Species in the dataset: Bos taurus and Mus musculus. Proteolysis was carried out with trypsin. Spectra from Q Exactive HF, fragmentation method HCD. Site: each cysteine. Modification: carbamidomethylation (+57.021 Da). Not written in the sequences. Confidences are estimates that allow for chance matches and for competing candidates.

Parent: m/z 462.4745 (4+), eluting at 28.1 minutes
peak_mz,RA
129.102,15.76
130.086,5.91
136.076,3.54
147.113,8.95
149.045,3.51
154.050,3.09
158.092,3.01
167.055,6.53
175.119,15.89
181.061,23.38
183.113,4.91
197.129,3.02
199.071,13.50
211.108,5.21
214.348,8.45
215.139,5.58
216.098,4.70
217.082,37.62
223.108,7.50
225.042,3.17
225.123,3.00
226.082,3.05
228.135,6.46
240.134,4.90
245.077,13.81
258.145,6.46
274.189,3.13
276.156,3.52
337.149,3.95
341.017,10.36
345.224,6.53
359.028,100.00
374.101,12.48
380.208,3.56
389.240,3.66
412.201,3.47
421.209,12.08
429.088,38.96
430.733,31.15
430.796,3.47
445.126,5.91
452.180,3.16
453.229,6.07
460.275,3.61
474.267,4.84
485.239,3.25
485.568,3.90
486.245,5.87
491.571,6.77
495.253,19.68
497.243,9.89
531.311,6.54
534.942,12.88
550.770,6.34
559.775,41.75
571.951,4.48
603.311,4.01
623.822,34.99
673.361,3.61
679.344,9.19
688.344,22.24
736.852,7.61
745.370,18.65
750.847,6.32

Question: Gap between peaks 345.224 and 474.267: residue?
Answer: The difference is 129.043, which corresponds to glutamate (E), residue mass 129.043.

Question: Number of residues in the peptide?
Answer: A total of 15 residues.

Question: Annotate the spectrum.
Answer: 175.119 [y1] | 274.189 [y2] | 345.224 [y3] | 474.267 [y4] | 603.311 [y5] | 380.208 [y6²⁺] | 430.733 [y7²⁺] | 495.253 [y8²⁺] | 559.775 [y9²⁺] | 623.822 [y10²⁺] | 688.344 [y11²⁺] | 745.370 [y12²⁺] | 497.243 [y12³⁺] | 534.942 [y13³⁺] | 245.077 [b2] | 158.092 [y1-NH3] | 486.245 [y8-H2O²⁺] | 550.770 [y9-H2O²⁺] | 679.344 [y11-H2O²⁺] | 736.852 [y12-NH3²⁺] | 217.082 [a2] | 228.135 [internal LN] | 240.134 [internal EK-H2O] | 258.145 [internal EK]

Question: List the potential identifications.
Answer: DELNEKEETREEAVR
Confidence in the match: 0.99